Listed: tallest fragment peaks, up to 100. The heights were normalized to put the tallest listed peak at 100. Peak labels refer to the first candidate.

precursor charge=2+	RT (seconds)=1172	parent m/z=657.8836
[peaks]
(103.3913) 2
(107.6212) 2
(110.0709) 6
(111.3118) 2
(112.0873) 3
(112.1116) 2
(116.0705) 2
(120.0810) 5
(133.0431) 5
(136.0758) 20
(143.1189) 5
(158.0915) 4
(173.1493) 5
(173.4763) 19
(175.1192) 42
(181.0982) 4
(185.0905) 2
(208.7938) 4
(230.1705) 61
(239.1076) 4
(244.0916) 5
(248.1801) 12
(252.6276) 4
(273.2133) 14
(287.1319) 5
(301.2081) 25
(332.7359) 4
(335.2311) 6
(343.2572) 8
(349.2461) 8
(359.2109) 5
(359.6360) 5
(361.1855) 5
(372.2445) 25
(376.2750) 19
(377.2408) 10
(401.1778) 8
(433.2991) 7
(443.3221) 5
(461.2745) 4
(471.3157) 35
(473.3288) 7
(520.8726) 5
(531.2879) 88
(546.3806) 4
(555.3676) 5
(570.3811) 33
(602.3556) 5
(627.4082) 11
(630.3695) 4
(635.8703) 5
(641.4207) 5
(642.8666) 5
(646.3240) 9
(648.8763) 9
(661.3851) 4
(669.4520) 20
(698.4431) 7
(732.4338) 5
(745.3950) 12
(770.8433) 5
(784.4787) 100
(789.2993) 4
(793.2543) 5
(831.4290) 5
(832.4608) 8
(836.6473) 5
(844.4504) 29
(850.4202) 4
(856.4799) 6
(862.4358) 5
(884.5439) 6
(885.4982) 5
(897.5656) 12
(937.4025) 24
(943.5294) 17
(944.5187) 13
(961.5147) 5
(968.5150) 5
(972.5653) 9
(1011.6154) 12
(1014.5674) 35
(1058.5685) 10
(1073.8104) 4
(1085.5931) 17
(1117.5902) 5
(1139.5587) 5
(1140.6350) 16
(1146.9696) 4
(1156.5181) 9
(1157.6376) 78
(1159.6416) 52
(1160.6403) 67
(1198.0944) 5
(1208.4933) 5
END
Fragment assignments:
  112.0873 immonium R-NH3
  158.0915 y1-NH3
  175.1192 y1
  230.1705 whole tag
  244.0916 int. NE
  273.2133 a1
  287.1319 y2-NH3
  301.2081 b1
  372.2445 b2
  401.1778 y3-NH3
  443.3221 a3
  471.3157 b3
  531.2879 y4
  570.3811 b4
  646.3240 y5
  648.8763 prec-H2O^2
  669.4520 b5
  745.3950 y6
  784.4787 b6
  844.4504 y7
  897.5656 b7
  943.5294 y8
  1011.6154 b8
  1014.5674 y9
  1140.6350 b9
Leading candidate: [+229.1629]-AAVVVDLNER
Confidence: 99%
Modifications: a TMT 6/10/11-plex tag on the N-terminus
Chemical formula: C54[13C]4H100N15[15N]O18
Mass error: +1.6 ppm
Explained intensity: 50%
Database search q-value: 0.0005
From protein: Eukaryotic translation initiation factor 3 subunit C (CHLRE_04g217550v5, A0A2K3DTD5)
Species: Chlamydomonas reinhardtii
Stretches of unproven order: none

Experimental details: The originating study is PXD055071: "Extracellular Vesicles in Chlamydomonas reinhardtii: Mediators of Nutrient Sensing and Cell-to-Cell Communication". The sample was prepared from Chlamydomonas reinhardtii. Recorded for this sample: material: extracellular vesicles from culture medium. Protease for the digest: trypsin. Instrument and fragmentation method: Orbitrap Fusion, HCD.